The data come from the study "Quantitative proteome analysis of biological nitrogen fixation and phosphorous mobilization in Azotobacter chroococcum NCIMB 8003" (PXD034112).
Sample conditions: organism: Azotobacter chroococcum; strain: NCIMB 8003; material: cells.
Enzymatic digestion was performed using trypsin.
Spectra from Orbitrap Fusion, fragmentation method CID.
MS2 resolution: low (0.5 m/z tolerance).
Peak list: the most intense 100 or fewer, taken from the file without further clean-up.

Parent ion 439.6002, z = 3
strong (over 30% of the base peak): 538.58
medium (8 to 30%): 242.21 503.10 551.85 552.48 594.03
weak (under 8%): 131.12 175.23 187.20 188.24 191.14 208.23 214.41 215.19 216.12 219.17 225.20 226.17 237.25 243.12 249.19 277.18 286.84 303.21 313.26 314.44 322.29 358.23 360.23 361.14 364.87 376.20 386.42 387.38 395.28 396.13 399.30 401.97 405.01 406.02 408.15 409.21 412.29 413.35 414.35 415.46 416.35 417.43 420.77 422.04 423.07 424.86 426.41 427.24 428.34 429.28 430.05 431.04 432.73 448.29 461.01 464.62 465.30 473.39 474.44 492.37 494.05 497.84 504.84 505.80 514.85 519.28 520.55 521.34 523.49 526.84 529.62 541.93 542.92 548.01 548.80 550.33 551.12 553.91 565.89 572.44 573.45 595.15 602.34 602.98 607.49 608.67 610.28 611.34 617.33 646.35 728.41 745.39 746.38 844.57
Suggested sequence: LQAFEGVVIGKR, 0.99
Elemental formula: C60H101N17O16; Mass error: +13.3 ppm; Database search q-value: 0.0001
Matched peaks: 503.10 -> y9++ | 538.58 -> y10++ | 602.34 -> y11++ | 242.21 -> b2 | 225.20 -> b2-NH3